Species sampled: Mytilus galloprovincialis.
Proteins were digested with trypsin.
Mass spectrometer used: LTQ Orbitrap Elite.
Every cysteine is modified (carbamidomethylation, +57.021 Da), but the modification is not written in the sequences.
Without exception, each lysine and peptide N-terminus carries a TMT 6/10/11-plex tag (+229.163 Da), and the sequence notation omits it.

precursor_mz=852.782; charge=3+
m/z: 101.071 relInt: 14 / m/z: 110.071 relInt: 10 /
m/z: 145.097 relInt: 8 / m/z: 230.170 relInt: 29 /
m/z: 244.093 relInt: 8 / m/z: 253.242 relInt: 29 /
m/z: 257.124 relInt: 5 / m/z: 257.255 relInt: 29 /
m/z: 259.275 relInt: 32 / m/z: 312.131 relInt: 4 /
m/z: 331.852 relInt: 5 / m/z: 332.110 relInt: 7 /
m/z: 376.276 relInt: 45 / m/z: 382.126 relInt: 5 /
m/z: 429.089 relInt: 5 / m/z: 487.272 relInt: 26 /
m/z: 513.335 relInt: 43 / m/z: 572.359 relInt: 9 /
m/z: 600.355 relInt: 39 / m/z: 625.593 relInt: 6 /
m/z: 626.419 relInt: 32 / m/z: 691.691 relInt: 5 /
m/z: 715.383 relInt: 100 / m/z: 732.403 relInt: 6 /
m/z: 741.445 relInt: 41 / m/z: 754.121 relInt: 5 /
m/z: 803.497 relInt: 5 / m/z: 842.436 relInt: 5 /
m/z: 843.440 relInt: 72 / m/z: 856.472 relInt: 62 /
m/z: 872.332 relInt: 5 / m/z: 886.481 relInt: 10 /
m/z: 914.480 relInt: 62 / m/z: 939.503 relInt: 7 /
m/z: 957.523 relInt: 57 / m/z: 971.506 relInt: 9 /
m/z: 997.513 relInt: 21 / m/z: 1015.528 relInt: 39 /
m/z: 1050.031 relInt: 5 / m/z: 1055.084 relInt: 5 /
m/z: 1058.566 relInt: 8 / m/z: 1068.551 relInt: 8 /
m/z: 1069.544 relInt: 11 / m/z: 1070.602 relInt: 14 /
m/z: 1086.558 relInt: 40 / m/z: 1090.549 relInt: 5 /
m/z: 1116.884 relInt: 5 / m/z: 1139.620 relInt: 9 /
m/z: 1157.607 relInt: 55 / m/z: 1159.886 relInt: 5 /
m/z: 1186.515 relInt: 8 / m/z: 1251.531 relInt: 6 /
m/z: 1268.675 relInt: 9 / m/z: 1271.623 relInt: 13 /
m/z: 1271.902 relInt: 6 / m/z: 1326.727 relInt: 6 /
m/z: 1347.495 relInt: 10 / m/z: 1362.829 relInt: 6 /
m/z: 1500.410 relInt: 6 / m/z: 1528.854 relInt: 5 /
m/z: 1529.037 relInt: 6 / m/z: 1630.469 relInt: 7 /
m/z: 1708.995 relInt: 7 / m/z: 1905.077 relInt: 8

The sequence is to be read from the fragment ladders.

Taking the precursor at m/z 852.782 with its charge of 3+, we get a neutral mass of 2555.324 Da.

The y-ion series, read from the C-terminus, with a start of 19.018 (water plus a proton):
y1 376.276: +357.258 = K(+229.16)
y2 513.335: +137.059 = H
y3 626.419: +113.084 = L/I
y4 741.445: +115.026 = D
y5 856.472: +115.027 = perhaps D
y6 957.523: +101.051 = T
y7 1070.602: +113.079 = L/I
How far from the last y ion to MH+? 1485.73 = unidentified residues

b-ion series, N-terminus onward, starting at 1.007 (a proton):
b2 487.272: +486.265 = a gap consistent with A + W, or C(+57.02) + P, or E + Q, after taking off the terminal +229.16
b3 600.355: +113.083 = L/I
b4 715.383: +115.028 = D
b5 843.440: +128.057 = Q
b6 914.480: +71.040 = A
b7 1015.528: +101.048 = T
b8 1086.558: +71.030 = A
b9 1157.607: +71.049 = A

Across the two ladders, b 1157.607 to the complement of y 1070.602: 329.13 = unidentified residues

Partial sequence: (486.265 Da)LDQATAA(329.13 Da)LT(115.027 Da)DLHK. L stands for leucine or isoleucine, which have the same mass.

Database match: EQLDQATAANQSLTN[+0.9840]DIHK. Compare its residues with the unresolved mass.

Gap 486.265 -> [+229.1629]-EQ (486.264)
Gap 329.13 -> NQS (329.134)
Gap 115.027 -> N[+0.9840] (115.027)
Whole peptide: calculated 2555.323 Da, measured 2555.324.

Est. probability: 99%
Peaks accounted for: 101.071 Imm-Q, 110.071 Imm-H, 230.170 whole tag, 244.093 int DQ, 257.124 int AAN, 332.110 int TN[+0.9840]D, 376.276 y(1), 487.272 b(2), 513.335 y(2), 572.359 a(3), 600.355 b(3), 626.419 y(3), 715.383 b(4), 741.445 y(4), 843.440 b(5), 856.472 y(5), 886.481 a(6), 914.480 b(6), 939.503 y(6)-H2O, 957.523 y(6), 997.513 b(7)-H2O, 1015.528 b(7), 1058.566 a(8), 1068.551 b(8)-H2O, 1069.544 b(8)-NH3, 1070.602 y(7), 1086.558 b(8), 1139.620 y(8)-H2O, 1157.607 b(9), 1268.675 y(9)-NH3